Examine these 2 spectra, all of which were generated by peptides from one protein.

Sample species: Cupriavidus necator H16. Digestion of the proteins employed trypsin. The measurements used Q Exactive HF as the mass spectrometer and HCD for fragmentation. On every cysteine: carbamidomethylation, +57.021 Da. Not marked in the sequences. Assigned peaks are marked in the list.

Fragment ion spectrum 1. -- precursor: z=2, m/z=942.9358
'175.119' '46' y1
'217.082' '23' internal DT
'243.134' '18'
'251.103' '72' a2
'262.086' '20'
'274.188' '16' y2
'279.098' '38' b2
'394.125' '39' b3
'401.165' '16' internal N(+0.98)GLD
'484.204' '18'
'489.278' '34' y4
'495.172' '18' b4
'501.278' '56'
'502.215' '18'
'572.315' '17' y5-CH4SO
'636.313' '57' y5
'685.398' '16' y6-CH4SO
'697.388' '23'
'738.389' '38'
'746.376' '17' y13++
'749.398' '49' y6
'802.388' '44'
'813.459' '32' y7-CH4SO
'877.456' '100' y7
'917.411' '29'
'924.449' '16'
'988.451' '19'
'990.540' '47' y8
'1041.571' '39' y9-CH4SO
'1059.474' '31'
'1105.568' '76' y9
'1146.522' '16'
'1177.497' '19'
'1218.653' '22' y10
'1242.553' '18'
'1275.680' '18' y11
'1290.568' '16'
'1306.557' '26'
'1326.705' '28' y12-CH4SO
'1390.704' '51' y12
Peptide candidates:
#1 DYDTN(+0.98)GLDIQIM(+15.99)SQVR, secure

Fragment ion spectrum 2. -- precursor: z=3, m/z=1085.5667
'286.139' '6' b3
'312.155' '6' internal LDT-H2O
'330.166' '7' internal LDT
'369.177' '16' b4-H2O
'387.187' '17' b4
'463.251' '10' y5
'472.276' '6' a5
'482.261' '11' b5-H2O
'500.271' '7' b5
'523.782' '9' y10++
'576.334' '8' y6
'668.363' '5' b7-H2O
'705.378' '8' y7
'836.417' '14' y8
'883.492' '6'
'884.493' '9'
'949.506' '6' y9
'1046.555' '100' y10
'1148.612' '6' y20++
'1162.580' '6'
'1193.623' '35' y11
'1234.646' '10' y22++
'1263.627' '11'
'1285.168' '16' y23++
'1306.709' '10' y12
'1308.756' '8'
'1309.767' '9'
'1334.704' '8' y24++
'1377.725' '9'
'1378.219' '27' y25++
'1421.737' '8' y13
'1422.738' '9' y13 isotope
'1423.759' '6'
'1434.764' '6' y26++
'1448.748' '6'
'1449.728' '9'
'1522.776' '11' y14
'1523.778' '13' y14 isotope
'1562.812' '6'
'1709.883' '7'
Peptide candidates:
#1 GLDTISVTGN(+0.98)ILRDYLTDLFPIMELGTSAK, probable

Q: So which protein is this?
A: Isocitrate dehydrogenase [NADP] (icd2, Q0JZW1).

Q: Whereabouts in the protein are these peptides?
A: DYDTNGLDIQIMSQVR (511-526), GLDTISVTGNILRDYLTDLFPIMELGTSAK (538-567).

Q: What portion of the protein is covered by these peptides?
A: The protein has 745 residues and they cover 46 of them (6%).